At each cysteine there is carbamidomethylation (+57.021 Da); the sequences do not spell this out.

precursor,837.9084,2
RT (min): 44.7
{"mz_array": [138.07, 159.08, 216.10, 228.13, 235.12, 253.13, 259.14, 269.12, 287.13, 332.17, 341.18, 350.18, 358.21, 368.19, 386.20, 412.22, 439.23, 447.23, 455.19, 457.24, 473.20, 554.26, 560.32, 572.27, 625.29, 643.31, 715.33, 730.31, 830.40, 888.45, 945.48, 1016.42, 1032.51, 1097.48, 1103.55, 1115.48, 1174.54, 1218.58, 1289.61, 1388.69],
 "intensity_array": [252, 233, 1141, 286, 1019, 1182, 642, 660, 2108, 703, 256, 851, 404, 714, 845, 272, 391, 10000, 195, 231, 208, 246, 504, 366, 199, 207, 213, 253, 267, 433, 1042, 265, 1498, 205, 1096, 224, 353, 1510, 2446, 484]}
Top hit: SAGAVADASGGGDVIPPHP, confident, 99%
Modified residues: none
Molecular formula: C71H111N21O26
Error: +0.8 ppm
Share of listed intensity explained: 92%
Taxon: Sordaria macrospora
Marked peaks: 159.08 is b2 | 216.10 is b3 | 228.13 is internal GAV | 235.12 is y2-H2O | 253.13 is y2 | 259.14 is a4 | 269.12 is b4-H2O | 287.13 is b4 | 332.17 is y3-H2O | 350.18 is y3 | 368.19 is b5-H2O | 386.20 is b5 | 439.23 is b6-H2O | 447.23 is y4 | 457.24 is b6 | 554.26 is b7-H2O | 560.32 is y5 | 572.27 is b7 | 625.29 is b8-H2O | 643.31 is b8 | 888.45 is y9 | 945.48 is y10 | 1016.42 is b13 | 1032.51 is y11 | 1097.48 is b14-H2O | 1103.55 is y12 | 1218.58 is y13 | 1289.61 is y14 | 1388.69 is y15

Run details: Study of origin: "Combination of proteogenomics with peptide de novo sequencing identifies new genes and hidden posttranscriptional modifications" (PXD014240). Species sampled: Sordaria macrospora. Sample details: strain: R19027 (wild type); genotype: wild type; genome: PRJNA391581; material: mycelium; time: 7 days; medium: BMM liquid medium; method: trypsin digestion, pH 8. The enzyme used for digestion was trypsin.